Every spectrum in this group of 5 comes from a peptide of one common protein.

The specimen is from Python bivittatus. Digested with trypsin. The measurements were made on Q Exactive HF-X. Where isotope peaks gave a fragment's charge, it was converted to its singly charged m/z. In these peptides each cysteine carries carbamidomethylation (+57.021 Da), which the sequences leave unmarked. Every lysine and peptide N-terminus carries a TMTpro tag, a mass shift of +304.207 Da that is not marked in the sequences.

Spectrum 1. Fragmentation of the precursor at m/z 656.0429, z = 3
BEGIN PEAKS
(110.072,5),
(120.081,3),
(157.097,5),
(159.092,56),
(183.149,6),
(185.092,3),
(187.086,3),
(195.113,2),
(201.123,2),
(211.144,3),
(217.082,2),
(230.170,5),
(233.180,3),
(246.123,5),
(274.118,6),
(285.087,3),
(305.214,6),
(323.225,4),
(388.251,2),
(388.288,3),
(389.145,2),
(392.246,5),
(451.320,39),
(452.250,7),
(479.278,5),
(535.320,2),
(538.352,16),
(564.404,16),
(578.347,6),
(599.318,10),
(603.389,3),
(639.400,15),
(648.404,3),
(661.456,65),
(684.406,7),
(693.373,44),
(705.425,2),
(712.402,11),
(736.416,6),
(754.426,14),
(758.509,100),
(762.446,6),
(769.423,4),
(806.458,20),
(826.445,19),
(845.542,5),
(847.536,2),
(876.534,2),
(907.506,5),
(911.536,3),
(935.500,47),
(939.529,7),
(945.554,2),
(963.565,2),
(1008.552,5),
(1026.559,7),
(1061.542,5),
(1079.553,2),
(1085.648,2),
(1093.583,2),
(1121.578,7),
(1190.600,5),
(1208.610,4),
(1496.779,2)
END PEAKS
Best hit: SSVDLEWSPPLK
ID confidence: 0.99
Next best: n/a
What each peak is: internal-SP-CO 157.097 | immonium W 159.092 | internal-PL-CO 183.149 | internal-SP 185.092 | internal-PP 195.113 | internal-PL 211.144 | internal-WS-CO 246.123 | internal-WS 274.118 | tag ion 305.214 | b1 392.246 | y1 451.320 | b2 479.278 | y2 564.404 | b3 578.347 | y3 661.456 | b4 693.373 | y4 758.509 | b5 806.458 | y5 845.542 | a6 907.506 | b6 935.500 | a7 1093.583 | b7 1121.578 | b8-H2O 1190.600 | b8 1208.610

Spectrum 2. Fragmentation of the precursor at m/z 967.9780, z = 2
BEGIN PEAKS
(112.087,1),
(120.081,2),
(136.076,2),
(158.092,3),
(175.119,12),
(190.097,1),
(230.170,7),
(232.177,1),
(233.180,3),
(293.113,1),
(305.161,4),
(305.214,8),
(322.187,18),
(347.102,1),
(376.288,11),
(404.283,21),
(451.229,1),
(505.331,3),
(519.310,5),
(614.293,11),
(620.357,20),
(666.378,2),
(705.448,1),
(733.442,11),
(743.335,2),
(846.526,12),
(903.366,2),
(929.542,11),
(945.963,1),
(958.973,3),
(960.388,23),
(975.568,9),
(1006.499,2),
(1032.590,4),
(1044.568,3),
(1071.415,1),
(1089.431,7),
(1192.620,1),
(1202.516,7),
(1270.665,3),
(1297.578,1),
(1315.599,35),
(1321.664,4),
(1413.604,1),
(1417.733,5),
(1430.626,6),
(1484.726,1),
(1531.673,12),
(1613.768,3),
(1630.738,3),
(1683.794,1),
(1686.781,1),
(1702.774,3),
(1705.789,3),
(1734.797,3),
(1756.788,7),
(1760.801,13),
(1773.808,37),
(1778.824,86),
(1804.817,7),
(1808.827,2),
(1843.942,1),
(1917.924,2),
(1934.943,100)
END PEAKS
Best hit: VTDLLEGCEYEFR
ID confidence: 0.99
Next best: n/a
What each peak is: immonium R-NH3 112.087 | immonium F 120.081 | immonium Y 136.076 | y1-NH3 158.092 | y1 175.119 | internal-EY 293.113 | y2-NH3 305.161 | tag ion 305.214 | y2 322.187 | internal-EGC 347.102 | a1 376.288 | b1 404.283 | y3 451.229 | b2 505.331 | y4 614.293 | b3 620.357 | a4 705.448 | b4 733.442 | y5 743.335 | b5 846.526 | y6 903.366 | precursor-H2O^2+ 958.973 | y7 960.388 | b6 975.568 | b7 1032.590 | y8-H2O 1071.415 | y8 1089.431 | b8 1192.620 | y9 1202.516 | y10-H2O 1297.578 | y10 1315.599 | b9 1321.664 | y11-NH3 1413.604 | y11 1430.626 | b10 1484.726 | y12 1531.673 | b11 1613.768 | precursor 1934.943

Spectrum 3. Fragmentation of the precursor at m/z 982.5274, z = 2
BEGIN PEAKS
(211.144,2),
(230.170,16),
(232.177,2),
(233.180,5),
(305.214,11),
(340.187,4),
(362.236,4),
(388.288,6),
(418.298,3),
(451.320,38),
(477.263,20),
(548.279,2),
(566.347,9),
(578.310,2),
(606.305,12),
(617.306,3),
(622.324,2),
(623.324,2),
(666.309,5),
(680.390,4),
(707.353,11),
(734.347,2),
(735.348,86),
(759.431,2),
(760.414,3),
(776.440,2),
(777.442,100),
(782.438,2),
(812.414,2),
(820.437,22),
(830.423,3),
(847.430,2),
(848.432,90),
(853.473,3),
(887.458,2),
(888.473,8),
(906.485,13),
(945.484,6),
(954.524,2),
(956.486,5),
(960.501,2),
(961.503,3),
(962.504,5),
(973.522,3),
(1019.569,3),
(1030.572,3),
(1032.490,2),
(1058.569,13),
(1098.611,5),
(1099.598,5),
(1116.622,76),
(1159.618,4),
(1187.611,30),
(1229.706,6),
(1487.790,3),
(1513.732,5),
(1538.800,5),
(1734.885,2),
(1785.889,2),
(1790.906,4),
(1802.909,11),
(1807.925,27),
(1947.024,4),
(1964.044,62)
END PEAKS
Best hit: GDEEIPLEPNDK
ID confidence: 0.99
Next best: n/a
What each peak is: internal-IP 211.144 | tag ion 305.214 | internal-EIP 340.187 | b1 362.236 | y1 451.320 | b2 477.263 | y2 566.347 | a3 578.310 | b3 606.305 | internal-PLEPND 666.309 | y3 680.390 | a4 707.353 | b4 735.348 | y4-H2O 759.431 | y4-NH3 760.414 | y4 777.442 | a5 820.437 | b5-H2O 830.423 | b5 848.432 | y5-H2O 888.473 | y5 906.485 | b6 945.484 | precursor-H2O^2+ 973.522 | y6 1019.569 | a7 1030.572 | b7 1058.569 | y7-H2O 1098.611 | y7-NH3 1099.598 | y7 1116.622 | a8 1159.618 | b8 1187.611 | y8 1229.706 | y10 1487.790 | b11 1513.732 | precursor 1964.044

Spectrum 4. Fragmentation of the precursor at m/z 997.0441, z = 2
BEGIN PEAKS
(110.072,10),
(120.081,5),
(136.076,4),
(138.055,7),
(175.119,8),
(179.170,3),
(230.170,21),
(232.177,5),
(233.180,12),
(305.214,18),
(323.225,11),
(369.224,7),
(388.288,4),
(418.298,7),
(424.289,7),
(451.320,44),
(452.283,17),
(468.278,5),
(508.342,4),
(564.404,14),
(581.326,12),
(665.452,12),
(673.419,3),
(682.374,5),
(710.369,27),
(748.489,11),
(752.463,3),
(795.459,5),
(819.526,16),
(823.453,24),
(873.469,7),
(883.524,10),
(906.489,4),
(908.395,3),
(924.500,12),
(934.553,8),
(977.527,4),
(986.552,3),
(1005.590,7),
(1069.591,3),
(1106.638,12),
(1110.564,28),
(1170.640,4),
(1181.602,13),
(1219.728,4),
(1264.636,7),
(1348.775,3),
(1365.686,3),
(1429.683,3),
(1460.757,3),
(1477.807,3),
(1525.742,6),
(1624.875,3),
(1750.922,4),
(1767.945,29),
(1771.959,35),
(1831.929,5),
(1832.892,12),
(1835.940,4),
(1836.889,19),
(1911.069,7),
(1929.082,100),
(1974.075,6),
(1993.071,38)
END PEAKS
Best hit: FEEITADAM(ox)TLK
ID confidence: 0.99
Next best: n/a
What each peak is: immonium F 120.081 | tag ion 305.214 | a1 424.289 | y1 451.320 | b1 452.283 | y2 564.404 | b2 581.326 | y3 665.452 | a3 682.374 | b3 710.369 | y4-CH4SO 748.489 | y4-NH3 795.459 | y5-CH4SO 819.526 | b4 823.453 | y5 883.524 | b5-H2O 906.489 | b5 924.500 | y6-CH4SO 934.553 | b6-H2O 977.527 | y7-CH4SO 1005.590 | y7 1069.591 | y8-CH4SO 1106.638 | b7 1110.564 | y8 1170.640 | b8 1181.602 | y9-CH4SO 1219.728 | b9-CH4SO 1264.636 | b10-CH4SO 1365.686 | b10 1429.683 | y11-CH4SO 1477.807 | precursor 1993.071

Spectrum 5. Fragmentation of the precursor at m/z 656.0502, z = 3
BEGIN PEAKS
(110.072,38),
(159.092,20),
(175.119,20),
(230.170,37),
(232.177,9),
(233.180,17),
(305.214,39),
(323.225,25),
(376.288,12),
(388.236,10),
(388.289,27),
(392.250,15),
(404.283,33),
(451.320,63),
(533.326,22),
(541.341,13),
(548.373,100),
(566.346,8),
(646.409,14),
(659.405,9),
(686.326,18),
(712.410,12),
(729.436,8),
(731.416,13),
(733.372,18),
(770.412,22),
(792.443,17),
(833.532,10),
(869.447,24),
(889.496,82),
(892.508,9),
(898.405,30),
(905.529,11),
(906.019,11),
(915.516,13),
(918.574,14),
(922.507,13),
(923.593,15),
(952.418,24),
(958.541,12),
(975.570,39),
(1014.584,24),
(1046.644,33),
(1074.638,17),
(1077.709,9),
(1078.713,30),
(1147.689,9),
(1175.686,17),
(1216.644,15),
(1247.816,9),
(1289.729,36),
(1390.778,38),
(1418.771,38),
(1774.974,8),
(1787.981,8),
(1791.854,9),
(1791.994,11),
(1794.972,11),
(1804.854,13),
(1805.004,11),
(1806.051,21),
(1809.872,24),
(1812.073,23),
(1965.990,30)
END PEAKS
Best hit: RTWINVTNEPK
ID confidence: 0.99
Next best: n/a
What each peak is: immonium W 159.092 | tag ion 305.214 | y1 451.320 | y2 548.373 | y3-H2O 659.405 | b3-NH3 731.416 | y5 892.508 | b5-NH3 958.541 | b5 975.570 | a6 1046.644 | b6 1074.638 | a7 1147.689 | b7 1175.686 | b8 1289.729 | a9 1390.778 | b9 1418.771

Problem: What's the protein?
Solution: Titin (TTN, A0A9F5I8Y1).